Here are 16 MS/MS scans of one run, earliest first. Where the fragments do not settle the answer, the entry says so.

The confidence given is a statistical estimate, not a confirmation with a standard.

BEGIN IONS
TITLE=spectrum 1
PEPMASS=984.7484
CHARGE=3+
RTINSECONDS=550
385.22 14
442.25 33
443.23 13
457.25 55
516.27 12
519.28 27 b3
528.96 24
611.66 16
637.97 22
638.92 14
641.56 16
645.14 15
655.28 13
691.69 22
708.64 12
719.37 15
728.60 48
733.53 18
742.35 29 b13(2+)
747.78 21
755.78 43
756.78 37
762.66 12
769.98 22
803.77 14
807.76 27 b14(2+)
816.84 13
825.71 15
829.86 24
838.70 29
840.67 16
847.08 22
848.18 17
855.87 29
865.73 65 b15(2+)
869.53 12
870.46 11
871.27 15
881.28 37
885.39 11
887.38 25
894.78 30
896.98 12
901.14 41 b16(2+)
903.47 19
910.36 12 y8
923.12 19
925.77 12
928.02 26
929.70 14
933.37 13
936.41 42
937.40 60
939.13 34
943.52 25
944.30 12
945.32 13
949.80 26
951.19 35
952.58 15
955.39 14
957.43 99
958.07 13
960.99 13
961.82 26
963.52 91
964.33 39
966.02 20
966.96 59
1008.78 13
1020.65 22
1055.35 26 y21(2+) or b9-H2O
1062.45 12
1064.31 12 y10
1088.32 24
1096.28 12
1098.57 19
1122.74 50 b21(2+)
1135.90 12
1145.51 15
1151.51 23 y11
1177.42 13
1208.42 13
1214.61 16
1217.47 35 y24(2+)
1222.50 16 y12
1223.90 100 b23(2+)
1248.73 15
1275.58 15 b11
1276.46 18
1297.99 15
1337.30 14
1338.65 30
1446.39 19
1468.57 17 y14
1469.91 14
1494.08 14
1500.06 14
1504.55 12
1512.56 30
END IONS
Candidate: (tmt)-SSDVHSSGSSDAHMDASGPSDSDM(ox)PSR via the M+1 peak - 0.99
Calculated mass: 2950.2144 Da | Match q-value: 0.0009 | Residues the ladder does not order: S1-D3, V4-D11, A12-H13, G18-P19, S20-D21, S22-D23, M24-R27

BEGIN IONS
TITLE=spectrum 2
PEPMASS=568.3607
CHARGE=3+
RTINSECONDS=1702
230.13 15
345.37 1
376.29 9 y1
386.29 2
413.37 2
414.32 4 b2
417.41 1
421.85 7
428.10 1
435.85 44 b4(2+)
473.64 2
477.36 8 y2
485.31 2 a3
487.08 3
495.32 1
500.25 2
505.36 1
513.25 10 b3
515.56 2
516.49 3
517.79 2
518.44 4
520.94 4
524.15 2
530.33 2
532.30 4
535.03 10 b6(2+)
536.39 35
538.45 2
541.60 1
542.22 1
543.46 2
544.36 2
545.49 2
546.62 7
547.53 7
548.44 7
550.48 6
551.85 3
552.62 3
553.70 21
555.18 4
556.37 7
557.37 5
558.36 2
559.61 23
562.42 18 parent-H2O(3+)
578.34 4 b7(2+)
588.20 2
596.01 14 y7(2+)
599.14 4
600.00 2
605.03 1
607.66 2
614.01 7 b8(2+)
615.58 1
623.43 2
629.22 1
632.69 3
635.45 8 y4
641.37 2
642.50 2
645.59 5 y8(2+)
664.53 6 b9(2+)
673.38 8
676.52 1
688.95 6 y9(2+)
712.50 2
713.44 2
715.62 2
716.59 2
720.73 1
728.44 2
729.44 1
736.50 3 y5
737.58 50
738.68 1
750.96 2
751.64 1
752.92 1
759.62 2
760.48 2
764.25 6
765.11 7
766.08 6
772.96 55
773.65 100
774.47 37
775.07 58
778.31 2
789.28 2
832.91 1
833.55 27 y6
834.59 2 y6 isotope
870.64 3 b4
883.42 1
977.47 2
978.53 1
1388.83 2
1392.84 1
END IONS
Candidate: (tmt)-PSVK(tmt)PTSATK(tmt) - 0.99
Calculated mass: 1702.0598 Da | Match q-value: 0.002 | Residues the ladder does not order: none

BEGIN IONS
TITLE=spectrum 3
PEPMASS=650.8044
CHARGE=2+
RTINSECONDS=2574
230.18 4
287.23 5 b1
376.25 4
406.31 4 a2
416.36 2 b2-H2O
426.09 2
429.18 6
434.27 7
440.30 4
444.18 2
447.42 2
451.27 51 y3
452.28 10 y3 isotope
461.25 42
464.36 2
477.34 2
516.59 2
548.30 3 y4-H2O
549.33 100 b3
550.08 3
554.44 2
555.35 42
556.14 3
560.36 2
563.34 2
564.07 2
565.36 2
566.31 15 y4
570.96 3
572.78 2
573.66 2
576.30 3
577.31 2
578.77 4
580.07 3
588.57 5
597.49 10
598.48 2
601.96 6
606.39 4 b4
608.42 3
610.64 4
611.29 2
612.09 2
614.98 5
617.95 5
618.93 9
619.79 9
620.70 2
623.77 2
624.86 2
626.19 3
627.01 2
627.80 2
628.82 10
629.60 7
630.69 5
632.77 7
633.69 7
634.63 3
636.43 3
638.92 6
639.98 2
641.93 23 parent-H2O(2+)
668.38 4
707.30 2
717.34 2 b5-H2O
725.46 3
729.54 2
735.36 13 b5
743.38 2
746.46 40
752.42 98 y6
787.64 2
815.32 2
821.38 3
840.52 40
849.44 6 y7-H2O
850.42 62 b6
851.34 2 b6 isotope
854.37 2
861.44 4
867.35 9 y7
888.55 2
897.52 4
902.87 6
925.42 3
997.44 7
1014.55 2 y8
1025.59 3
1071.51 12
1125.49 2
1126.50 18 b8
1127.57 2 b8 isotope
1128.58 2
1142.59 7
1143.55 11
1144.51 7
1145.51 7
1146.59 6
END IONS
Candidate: (tmt)-GFN(deam)GEDFER - 0.99
Calculated mass: 1299.5934 Da | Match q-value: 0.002 | Residues the ladder does not order: F7-E8

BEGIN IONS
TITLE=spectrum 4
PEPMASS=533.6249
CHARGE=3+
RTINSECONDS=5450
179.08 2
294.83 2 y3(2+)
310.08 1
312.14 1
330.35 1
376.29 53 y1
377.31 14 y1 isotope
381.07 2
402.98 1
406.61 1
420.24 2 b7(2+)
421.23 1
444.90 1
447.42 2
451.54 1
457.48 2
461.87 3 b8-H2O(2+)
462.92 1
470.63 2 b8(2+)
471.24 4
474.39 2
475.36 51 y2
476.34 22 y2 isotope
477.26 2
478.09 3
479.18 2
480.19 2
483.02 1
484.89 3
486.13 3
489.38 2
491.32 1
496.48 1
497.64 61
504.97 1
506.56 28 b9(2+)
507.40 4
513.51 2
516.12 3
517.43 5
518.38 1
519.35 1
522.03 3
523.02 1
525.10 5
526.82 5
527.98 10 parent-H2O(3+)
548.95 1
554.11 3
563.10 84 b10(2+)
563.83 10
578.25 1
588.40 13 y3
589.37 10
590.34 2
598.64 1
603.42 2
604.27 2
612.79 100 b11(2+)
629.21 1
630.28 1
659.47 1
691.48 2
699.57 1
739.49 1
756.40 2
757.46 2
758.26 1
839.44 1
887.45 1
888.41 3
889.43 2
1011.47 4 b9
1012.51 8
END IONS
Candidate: HEC(cam)MAPLTALVK(tmt) - 0.98
Calculated mass: 1597.8523 Da | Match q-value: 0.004 | Residues the ladder does not order: H1-L7

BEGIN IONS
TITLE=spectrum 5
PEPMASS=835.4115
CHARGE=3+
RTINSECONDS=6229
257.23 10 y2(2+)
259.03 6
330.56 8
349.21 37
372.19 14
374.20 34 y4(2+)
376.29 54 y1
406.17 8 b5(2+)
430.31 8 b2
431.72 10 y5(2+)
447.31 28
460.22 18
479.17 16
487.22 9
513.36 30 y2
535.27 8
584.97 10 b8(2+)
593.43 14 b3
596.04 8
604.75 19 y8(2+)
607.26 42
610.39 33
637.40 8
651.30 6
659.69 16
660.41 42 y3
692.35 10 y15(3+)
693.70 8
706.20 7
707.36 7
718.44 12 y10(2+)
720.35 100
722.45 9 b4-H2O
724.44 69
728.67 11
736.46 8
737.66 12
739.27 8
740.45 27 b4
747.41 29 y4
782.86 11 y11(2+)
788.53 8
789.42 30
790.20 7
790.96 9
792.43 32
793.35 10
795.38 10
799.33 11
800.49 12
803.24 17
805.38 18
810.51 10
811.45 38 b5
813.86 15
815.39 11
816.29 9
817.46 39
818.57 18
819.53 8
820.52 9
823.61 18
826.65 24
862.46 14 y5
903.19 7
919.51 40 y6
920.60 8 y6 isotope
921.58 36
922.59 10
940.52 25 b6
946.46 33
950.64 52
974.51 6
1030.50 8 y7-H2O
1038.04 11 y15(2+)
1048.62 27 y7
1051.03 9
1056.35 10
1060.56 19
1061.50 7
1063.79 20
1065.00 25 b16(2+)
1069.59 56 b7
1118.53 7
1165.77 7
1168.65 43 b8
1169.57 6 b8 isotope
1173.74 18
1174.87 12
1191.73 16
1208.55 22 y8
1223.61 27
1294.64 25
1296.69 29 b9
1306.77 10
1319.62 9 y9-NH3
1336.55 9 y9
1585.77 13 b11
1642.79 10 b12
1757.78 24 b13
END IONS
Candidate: (tmt)-TVYFAEEVQC(cam)EGN(deam)SFHK(tmt) - 0.99
Calculated mass: 2503.2095 Da | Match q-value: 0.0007 | Residues the ladder does not order: T1-V2

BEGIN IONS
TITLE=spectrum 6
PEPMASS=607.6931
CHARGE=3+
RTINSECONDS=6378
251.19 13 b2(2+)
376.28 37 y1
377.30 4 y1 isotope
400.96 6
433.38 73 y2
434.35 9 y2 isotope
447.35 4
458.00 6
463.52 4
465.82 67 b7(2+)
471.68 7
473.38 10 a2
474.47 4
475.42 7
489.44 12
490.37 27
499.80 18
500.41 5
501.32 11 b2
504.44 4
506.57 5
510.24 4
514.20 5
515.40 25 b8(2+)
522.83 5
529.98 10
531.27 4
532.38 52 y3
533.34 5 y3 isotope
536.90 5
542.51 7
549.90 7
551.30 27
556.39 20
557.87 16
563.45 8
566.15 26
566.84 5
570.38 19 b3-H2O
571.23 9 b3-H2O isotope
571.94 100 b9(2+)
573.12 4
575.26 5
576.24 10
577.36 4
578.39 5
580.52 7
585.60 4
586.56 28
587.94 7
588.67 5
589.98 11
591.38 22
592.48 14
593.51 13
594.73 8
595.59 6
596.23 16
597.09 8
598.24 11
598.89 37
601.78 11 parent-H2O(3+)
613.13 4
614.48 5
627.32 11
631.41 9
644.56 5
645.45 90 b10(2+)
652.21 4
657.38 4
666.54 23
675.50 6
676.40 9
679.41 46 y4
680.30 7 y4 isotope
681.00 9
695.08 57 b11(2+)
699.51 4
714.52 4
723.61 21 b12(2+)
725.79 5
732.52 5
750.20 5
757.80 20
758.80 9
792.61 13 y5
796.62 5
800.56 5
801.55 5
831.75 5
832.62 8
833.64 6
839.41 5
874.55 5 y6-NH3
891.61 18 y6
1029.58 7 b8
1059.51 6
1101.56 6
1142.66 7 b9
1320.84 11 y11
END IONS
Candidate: (tmt)-RN(deam)SLGGDVLFVGK(tmt) - 0.98
Calculated mass: 1820.0562 Da | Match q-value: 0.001 | Residues the ladder does not order: R1-N2, S3-D7

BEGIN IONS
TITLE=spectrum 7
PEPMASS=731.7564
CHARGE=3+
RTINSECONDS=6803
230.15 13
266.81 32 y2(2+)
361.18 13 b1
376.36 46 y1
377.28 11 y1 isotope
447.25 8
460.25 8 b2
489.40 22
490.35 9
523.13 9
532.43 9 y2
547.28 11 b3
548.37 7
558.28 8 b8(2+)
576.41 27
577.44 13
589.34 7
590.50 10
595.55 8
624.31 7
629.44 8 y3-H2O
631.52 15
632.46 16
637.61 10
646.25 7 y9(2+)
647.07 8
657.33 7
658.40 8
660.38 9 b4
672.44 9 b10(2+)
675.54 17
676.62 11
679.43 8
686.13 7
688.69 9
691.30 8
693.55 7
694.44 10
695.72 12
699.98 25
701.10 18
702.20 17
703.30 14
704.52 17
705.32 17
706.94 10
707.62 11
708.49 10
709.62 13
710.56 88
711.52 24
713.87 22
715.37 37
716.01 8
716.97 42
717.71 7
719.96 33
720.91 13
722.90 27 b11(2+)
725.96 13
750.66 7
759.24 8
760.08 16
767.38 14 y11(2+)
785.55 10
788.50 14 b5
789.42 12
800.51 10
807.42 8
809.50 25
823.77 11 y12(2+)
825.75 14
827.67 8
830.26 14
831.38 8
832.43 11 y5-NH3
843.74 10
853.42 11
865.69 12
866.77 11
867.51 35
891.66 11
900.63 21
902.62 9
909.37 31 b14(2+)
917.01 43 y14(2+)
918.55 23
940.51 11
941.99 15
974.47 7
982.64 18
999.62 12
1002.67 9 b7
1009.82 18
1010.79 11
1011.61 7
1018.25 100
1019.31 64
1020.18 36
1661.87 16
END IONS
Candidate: (tmt)-MVSIQITLNNTTDRK(tmt) via the M+1 peak - 0.99
Calculated mass: 2191.2400 Da | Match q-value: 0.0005 | Residues the ladder does not order: T12-D13

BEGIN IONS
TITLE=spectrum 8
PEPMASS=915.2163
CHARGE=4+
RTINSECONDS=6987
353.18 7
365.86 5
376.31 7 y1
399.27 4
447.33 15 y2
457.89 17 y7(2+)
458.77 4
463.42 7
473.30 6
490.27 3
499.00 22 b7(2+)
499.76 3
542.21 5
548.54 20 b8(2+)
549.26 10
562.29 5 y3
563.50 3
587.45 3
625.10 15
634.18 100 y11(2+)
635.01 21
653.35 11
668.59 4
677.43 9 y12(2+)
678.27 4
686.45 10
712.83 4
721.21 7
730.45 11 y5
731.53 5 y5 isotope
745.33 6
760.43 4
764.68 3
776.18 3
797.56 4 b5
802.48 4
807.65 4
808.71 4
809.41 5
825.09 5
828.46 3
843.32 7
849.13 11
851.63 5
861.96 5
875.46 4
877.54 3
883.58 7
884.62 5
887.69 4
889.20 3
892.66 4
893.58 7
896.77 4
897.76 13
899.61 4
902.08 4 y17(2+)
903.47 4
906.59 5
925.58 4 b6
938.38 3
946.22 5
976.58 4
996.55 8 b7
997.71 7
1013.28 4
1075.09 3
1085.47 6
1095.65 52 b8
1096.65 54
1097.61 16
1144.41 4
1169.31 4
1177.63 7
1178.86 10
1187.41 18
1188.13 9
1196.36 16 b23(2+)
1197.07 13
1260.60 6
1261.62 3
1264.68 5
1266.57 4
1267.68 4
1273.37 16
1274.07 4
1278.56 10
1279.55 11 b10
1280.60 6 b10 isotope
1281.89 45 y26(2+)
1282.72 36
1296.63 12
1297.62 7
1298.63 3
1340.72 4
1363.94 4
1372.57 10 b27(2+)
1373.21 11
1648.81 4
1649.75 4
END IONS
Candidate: (tmt)-AYLGYQAVPSGSSGSLSTSSSSSPPGTPSPADAK(tmt) via the M+1 peak - 0.99
Calculated mass: 3655.8259 Da | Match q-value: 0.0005 | Residues the ladder does not order: A1-Y5, P9-S10, G11-S17, T18-S22, P24-T27, P28-S29, P30-A31

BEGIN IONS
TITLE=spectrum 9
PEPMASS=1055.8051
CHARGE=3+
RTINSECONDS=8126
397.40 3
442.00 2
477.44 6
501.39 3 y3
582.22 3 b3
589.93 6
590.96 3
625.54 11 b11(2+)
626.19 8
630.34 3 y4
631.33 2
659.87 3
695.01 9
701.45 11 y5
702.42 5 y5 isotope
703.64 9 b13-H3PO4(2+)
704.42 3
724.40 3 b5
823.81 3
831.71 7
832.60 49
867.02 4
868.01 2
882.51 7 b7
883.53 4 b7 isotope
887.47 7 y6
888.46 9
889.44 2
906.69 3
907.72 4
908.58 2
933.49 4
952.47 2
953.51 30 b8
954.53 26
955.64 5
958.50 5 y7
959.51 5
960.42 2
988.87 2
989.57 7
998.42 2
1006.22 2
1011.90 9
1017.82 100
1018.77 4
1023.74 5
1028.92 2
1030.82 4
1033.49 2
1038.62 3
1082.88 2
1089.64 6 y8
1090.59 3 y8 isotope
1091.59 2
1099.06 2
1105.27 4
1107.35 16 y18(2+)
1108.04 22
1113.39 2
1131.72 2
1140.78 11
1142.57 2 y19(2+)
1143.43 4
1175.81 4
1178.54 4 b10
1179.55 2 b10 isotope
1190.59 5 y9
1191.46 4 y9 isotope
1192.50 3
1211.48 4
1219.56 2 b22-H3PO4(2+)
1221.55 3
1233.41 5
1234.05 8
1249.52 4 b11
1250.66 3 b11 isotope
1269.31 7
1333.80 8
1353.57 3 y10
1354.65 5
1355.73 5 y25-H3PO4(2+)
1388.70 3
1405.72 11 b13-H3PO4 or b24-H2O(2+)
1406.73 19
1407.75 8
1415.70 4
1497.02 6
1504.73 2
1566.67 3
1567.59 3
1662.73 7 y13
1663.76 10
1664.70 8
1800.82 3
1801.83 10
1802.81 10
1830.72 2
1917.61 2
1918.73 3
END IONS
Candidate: (tmt)-QSHAASAAPQASS(ph)PPDYTMAWAEYYR - 0.60; alternatively (tmt)-QSHAASAAPQAS(ph)SPPDYTMAWAEYYR - 0.35

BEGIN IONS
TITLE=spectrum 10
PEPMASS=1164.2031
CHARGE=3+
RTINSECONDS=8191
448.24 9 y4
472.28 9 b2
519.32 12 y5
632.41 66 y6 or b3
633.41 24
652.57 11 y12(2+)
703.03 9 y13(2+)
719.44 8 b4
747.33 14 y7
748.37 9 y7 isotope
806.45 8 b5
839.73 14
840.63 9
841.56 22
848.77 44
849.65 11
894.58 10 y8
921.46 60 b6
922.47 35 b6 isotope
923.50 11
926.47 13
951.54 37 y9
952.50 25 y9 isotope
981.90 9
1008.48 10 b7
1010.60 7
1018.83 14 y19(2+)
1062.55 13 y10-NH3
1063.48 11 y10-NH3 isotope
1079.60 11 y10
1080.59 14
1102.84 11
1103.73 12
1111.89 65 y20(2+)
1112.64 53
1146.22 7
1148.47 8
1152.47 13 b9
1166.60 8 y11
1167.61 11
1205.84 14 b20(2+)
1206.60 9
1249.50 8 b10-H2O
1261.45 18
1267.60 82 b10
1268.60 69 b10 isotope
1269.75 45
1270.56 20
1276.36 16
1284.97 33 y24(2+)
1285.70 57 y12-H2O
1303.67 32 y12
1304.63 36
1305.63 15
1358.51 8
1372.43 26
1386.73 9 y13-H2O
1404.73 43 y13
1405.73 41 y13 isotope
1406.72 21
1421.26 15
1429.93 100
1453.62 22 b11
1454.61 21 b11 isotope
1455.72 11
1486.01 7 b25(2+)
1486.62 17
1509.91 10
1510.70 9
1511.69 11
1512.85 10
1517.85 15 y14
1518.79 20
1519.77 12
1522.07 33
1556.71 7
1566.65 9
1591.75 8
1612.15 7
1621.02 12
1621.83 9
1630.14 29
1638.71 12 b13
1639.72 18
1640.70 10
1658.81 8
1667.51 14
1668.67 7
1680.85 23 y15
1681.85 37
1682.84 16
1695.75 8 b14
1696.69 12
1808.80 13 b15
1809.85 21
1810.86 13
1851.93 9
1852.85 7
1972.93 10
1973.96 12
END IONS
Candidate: (tmt)-EIC(cam)SSDSGSDWGQGIYLTHSQGFDIASEGR via the M+2 peak - 0.50; alternatively (tmt)-EIC(cam)SSDSGSDWGQGIYLTHSQ(deam)GFDIASEGR via the M+1 peak - 0.40; alternatively (tmt)-EIC(cam)SSDSGSDWGQ(deam)GIYLTHSQGFDIASEGR via the M+1 peak - 0.10

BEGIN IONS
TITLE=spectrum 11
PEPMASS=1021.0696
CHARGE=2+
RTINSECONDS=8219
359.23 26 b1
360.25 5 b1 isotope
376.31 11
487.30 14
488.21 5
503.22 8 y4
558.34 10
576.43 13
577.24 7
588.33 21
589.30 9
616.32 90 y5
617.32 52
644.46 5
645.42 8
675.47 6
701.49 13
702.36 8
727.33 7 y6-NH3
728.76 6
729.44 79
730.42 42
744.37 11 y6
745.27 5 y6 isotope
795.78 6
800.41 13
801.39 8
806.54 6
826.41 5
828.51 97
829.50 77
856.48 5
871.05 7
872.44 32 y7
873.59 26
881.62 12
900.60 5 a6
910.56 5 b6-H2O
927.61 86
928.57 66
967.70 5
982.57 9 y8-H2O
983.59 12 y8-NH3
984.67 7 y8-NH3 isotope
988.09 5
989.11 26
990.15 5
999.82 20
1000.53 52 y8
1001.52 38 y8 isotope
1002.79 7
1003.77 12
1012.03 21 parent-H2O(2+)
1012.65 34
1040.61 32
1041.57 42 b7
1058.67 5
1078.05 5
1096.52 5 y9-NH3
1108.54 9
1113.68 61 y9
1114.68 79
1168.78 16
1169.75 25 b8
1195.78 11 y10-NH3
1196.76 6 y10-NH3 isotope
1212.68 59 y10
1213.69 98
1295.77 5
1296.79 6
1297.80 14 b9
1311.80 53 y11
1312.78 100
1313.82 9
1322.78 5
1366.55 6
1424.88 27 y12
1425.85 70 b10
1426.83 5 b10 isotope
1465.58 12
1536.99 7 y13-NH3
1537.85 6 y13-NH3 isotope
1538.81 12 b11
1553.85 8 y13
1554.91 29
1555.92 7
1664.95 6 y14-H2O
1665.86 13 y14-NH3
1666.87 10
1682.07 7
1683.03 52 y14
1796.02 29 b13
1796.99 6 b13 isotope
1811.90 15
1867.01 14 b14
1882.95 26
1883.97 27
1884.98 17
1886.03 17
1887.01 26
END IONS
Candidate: (tmt)-EQ(deam)EIVVLQQQLQEAR - 0.50; alternatively (tmt)-EQEIVVLQQQLQ(deam)EAR - 0.35

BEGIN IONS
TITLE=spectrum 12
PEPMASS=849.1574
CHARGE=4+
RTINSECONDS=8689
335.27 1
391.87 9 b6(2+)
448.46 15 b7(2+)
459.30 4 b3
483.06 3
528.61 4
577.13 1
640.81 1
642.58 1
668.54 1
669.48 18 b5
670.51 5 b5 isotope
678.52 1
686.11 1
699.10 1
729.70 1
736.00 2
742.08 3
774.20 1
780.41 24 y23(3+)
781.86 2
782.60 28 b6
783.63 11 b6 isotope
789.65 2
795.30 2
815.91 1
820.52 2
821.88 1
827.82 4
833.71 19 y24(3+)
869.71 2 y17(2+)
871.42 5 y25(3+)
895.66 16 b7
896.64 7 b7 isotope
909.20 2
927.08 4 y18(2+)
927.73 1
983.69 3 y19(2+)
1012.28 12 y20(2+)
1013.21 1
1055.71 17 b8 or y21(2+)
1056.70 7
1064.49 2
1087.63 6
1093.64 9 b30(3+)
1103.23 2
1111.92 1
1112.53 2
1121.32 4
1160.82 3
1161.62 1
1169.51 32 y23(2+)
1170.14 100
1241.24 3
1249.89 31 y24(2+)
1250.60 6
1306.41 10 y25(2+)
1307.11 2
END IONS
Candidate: (tmt)-SAAPLIIC(cam)PMSGIDGFSGHVGNHGHSMETSP via the M+1 peak - 0.90
Calculated mass: 3391.5951 Da | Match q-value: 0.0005 | Residues the ladder does not order: S1-A3, P4-L5, P9-S11, G15-S30

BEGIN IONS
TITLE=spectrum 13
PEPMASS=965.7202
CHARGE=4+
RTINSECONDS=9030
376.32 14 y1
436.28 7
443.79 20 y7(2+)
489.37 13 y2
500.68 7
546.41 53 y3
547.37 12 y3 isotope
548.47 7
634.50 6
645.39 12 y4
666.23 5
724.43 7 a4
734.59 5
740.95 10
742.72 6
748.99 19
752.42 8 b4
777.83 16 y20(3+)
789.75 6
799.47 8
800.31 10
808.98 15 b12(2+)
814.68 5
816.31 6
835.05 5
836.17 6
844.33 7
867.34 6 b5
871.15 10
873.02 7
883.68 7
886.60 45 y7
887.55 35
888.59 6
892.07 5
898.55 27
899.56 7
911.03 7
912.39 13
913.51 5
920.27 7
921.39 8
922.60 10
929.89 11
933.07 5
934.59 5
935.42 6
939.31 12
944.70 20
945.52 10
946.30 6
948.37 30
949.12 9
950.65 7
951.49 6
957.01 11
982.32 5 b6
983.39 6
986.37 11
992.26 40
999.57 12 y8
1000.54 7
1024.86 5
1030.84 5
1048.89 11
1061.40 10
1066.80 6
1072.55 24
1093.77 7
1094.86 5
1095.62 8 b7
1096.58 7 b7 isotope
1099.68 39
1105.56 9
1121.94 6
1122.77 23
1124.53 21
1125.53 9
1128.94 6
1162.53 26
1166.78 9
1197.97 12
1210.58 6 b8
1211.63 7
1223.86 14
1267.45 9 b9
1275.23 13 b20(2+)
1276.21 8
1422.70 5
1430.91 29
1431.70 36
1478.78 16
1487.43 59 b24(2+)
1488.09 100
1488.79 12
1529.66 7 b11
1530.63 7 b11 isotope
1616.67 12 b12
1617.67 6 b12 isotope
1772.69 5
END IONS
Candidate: (tmt)-EETYDDIDGFDSPSC(cam)GSQC(cam)RPTILPGSVGIK(tmt) via the M+1 peak - 0.90; alternatively (tmt)-EETYDDIDGFDSPSC(cam)GSQ(deam)C(cam)RPTILPGSVGIK(tmt) - 0.05
Calculated mass: 3857.8494 Da | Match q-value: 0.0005 | Residues the ladder does not order: E1-Y4, F10-D11, P13-R20, P21-I23, P25-S27

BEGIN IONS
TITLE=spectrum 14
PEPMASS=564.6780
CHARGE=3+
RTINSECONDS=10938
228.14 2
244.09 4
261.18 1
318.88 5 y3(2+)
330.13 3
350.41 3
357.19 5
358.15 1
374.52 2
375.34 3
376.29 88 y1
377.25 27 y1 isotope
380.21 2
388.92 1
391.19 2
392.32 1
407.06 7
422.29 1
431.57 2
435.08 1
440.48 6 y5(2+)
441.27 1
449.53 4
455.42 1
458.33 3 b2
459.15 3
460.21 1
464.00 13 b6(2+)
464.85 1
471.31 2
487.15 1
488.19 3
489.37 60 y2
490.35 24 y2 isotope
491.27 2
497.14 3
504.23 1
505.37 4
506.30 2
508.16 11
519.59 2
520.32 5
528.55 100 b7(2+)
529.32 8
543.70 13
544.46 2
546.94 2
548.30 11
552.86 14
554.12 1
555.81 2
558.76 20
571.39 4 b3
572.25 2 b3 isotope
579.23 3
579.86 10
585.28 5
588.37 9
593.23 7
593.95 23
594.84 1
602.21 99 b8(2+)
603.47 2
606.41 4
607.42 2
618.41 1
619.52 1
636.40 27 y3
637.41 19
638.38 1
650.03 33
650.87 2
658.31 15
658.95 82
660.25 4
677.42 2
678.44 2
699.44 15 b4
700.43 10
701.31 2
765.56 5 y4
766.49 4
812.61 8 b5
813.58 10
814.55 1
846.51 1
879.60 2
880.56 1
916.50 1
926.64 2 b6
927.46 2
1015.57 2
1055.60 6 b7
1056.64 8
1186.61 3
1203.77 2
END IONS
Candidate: (tmt)-EVLQLNEFLK(tmt) via the M+1 peak - 0.99
Calculated mass: 1690.0071 Da | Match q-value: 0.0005 | Residues the ladder does not order: E1-V2

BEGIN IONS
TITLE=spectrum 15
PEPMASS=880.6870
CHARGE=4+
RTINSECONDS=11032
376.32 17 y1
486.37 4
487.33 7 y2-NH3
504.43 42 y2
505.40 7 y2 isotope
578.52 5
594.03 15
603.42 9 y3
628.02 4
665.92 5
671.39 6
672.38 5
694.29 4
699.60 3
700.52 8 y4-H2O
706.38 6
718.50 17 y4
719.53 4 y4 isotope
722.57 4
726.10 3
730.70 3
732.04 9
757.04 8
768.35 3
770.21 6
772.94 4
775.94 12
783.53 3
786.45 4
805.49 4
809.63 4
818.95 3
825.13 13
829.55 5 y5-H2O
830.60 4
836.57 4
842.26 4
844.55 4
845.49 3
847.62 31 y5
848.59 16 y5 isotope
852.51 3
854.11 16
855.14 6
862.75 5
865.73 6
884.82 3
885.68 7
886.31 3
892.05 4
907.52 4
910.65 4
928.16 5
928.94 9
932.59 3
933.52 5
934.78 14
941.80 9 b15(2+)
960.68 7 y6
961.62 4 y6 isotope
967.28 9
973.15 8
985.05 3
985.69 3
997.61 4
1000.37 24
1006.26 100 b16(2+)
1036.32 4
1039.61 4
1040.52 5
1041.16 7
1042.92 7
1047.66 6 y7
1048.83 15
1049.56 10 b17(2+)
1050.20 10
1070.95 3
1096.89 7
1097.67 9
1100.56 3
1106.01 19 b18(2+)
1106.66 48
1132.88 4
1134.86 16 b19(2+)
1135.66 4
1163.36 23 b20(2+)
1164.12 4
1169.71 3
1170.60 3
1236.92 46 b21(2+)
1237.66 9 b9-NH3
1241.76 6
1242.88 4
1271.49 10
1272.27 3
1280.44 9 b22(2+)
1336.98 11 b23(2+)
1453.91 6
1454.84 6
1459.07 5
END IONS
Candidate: (tmt)-C(cam)M(ox)LFSSALVSSHSDNESLGGFSIEDVQK(tmt) via the M+1 peak - 0.95
Calculated mass: 3517.7111 Da | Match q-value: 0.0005 | Residues the ladder does not order: C1-N15

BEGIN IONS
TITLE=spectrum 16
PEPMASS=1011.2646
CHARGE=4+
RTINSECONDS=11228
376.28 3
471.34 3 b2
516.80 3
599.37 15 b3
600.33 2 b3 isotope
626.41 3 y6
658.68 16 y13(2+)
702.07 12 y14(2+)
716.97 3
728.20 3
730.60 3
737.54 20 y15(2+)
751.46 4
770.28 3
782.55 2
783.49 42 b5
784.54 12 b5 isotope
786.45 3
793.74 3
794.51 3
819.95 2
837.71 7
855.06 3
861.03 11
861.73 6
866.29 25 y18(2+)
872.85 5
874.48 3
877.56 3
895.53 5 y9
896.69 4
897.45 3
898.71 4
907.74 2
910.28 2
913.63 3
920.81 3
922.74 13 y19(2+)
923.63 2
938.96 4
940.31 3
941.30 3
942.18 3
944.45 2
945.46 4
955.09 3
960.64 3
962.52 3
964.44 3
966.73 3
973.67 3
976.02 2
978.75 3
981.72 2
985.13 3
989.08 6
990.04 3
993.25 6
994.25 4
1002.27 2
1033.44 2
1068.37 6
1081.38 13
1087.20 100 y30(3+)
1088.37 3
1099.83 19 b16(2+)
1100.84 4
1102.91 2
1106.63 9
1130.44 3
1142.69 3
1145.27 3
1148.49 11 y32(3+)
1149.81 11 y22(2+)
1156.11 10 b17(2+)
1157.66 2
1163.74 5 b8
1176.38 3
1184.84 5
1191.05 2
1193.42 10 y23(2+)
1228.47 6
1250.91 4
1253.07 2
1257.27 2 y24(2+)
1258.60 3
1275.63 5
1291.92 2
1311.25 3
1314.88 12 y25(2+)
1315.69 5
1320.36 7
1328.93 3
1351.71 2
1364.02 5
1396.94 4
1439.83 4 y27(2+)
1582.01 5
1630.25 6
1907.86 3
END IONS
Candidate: (tmt)-QIQPSPPWSYDQSYQYLGSIASPSVHPATPISPGR via the M+1 peak - 0.85; alternatively (tmt)-QIQPSPPWSYDQ(deam)SYQYLGSIASPSVHPATPISPGR - 0.10
Calculated mass: 4040.0271 Da | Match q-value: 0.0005 | Residues the ladder does not order: Q1-I2, P4-S5, P6-W8, S9-Y10, Y14-Y16, G18-I20, P23-H26, P27-T29, P30-R35

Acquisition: Sample origin: Homo sapiens. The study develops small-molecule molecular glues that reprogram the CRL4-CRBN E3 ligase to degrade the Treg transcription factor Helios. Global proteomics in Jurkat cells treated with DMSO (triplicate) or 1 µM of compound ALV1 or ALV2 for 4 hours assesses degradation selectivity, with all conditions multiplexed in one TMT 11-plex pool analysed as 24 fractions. Conditions of this sample: run type: fraction series; strain: Jurkat; material: cells; health: T-cell acute lymphoblastic leukemia cell line; time: 4 hours; tmt channels: vehicle (DMSO) x3, ALV1 1 µM, ALV2 1 µM; fraction: 9. Enzyme used for proteolysis: trypsin. The instrument was Orbitrap Fusion Lumos, and the fragmentation method was CID. Fragment tolerance: 0.5 m/z.